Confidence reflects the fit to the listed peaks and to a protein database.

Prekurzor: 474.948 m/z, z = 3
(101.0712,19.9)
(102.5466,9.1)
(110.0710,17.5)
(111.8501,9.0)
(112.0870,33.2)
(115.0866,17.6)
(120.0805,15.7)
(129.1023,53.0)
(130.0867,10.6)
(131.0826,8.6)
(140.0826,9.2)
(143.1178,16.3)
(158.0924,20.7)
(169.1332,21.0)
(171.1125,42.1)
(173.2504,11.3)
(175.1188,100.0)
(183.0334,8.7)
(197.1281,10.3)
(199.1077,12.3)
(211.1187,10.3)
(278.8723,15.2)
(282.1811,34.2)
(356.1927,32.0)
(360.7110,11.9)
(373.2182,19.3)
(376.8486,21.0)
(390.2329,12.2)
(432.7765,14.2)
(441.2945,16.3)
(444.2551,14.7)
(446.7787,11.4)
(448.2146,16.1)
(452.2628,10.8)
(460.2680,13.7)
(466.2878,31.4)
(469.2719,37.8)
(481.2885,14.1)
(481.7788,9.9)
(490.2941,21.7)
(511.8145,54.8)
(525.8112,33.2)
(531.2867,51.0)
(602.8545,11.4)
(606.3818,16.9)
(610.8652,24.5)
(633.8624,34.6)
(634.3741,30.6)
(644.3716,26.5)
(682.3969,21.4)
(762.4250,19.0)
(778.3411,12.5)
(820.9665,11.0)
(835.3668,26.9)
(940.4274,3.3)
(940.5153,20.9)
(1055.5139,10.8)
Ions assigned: y1+ 175.12, y3+ 373.22, y4+ 444.26, y5+ 531.29, y6+ 644.37, y9+ 940.52, y12++ 633.86, b7++ 390.23, b8++ 446.78, b9++ 490.29, b10++ 525.81, y1-NH3+ 158.09, y3-NH3+ 356.19, b2-NH3++ 120.08, b4-NH3+ 466.29, b6-NH3+ 634.37, b7-NH3+ 762.43, b9-H2O++ 481.29, b9-NH3++ 481.78, prec-NH3+++ 469.27, int(VA-CO) 143.12, int(VA) 171.11, int(PT) 199.11, imm Q 101.07, imm R-NH3 112.09
Putative peptide: RVARPAQLSAPTR (very high, 99%)
Modifications: none; Chemical formula: C60H107N23O17; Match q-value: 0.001; Protein match: Collagen type XI alpha 2 chain (Col11a2, A0ABK0M6S3); Protein positions: 198-210; Termini: one end was not made by the enzyme; Order not shown by the fragments: V2-R4, P5-Q7, P11-T12

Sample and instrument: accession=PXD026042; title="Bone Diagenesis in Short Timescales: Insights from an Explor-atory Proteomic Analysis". Sample: Rattus rattus. Experimental condition: material: limb bone; extract: acid-insoluble guanidine hydrochloride extract. Digested with trypsin. Which instrument? Q Exactive HF.